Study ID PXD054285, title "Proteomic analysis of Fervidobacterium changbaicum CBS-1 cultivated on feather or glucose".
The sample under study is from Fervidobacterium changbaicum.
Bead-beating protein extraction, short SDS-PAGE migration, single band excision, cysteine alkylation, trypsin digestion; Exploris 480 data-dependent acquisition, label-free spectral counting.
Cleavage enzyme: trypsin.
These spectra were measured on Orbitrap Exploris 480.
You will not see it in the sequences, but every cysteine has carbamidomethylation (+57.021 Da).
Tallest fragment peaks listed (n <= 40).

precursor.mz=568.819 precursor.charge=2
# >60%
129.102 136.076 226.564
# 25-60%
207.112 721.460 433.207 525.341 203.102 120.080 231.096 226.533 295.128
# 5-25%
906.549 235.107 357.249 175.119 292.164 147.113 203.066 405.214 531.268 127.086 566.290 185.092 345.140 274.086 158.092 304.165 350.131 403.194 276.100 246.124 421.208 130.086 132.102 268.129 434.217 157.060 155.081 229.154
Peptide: TENAPVPAPLK (prob. 99%)
Modified residues: none; Chemical formula: C51H85N13O16; Theoretical neutral mass: 1135.6237 Da; Source protein: Ion-translocating oxidoreductase complex subunit A (rnfA, A0ABX5QUP3); Position in protein: 161-171; Protein's organism: Fervidobacterium changbaicum
Peak identities: 147.11 y(1)+, 357.25 y(3)+, 525.34 y(5)+, 721.46 y(7)+, 906.55 y(9)+, 231.10 b(2)+, 345.14 b(3)+, 129.10 y(1)-H2O+, 130.09 y(1)-NH3+, 203.10 a(2)+